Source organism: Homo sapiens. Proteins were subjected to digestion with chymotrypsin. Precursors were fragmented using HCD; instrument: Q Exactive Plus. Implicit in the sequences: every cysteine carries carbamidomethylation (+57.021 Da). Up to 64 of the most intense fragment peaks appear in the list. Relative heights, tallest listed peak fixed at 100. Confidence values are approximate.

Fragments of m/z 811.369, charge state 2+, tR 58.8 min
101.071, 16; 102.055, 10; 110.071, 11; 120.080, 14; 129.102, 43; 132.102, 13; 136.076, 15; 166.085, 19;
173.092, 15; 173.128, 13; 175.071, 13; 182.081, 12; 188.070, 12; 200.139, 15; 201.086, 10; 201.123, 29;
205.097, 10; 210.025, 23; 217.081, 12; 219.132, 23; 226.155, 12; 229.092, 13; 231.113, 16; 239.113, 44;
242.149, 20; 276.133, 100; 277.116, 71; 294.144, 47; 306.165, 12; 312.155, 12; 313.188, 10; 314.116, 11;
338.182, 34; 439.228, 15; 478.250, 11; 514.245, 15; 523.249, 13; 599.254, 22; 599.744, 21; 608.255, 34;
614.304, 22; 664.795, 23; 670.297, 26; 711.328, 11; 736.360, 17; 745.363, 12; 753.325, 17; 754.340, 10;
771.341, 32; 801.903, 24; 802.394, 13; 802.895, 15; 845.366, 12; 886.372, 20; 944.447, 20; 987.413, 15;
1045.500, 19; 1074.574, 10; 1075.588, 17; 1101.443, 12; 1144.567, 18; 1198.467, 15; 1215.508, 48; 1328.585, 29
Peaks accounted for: 101.071 = immonium Q | 110.071 = immonium H | 120.080 = immonium F | 166.085 = y1 | 173.092 = AT internal | 173.128 = VT-CO internal | 201.123 = VT internal | 217.081 = TD internal | 229.092 = NN internal | 239.113 = b2 | 242.149 = IQ internal | 276.133 = y2-H2O | 277.116 = y2-NH3 | 294.144 = y2 | 338.182 = b3 | 439.228 = b4 | 599.254 = b5 | 599.744 = b11-NH3²⁺ | 608.255 = b11²⁺ | 664.795 = b12²⁺ | 670.297 = b6 | 736.360 = y6 | 753.325 = b7-H2O | 771.341 = b7 | 886.372 = b8 | 987.413 = b9 | 1198.467 = b11-NH3 | 1215.508 = b11 | 1328.585 = b12
Assignment: THVTCATDTNNIQF
Probability correct: 0.99
PTMs: only the fixed ones
Molecular formula: C67H104N20O25S
Explained intensity: 60%
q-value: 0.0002
Source protein: Isoform Alpha-2 of Guanine nucleotide-binding protein G(o) subunit alpha (GNAO1, P09471-2)
Protein's organism: Homo sapiens
Order not fixed by the main ion series: T1-H2